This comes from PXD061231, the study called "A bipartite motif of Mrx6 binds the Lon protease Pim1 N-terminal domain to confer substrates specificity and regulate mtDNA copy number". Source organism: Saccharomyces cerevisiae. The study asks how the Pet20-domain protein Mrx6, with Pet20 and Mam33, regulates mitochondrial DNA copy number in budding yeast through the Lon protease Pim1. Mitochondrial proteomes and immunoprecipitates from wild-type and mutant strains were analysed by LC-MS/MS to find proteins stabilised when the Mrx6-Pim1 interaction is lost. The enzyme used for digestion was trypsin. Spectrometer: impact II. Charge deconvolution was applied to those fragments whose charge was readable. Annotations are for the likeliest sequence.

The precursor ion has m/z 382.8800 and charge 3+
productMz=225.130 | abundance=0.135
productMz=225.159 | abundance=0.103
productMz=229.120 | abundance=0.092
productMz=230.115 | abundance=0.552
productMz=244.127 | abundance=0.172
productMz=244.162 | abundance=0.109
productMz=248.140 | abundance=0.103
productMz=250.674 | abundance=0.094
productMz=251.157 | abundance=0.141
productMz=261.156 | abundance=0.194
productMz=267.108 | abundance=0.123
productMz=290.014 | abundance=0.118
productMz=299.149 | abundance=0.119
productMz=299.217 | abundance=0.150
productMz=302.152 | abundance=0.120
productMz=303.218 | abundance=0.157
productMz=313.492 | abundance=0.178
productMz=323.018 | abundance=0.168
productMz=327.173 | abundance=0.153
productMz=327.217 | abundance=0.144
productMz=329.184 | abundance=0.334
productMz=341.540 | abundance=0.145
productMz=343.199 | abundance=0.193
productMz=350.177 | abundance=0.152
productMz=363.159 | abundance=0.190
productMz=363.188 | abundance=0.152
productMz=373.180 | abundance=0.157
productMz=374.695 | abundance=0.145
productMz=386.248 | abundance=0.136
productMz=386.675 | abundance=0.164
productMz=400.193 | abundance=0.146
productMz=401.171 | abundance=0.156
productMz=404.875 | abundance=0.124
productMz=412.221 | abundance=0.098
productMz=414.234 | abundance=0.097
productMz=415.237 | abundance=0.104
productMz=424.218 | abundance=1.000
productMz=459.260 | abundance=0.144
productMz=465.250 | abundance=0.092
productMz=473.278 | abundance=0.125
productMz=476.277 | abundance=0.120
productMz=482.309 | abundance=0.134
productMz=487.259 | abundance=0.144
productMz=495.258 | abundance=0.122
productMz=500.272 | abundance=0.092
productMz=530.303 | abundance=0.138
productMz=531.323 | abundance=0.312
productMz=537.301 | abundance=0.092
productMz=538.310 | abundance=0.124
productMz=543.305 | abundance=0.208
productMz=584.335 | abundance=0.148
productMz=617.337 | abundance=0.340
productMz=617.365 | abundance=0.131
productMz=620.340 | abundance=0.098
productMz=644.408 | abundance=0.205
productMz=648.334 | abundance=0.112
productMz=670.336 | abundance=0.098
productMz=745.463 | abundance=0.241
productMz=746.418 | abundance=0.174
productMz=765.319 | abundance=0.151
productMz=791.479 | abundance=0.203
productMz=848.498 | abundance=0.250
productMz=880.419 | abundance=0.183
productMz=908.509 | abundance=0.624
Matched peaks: 303.218 [y2]; 531.323 [y4]; 644.408 [y5]; 791.479 [y6]; 848.498 [y7]; 473.278 [y8(2+)]; 530.303 [y9(2+)]
Best match: SNPGFIVEKR (very likely, 90%)
PTMs: none; Formula: C51H83N15O15; Precursor mass error: -1.0 ppm; Explained intensity: 12%; Backbone bonds with an ion: 7 of 9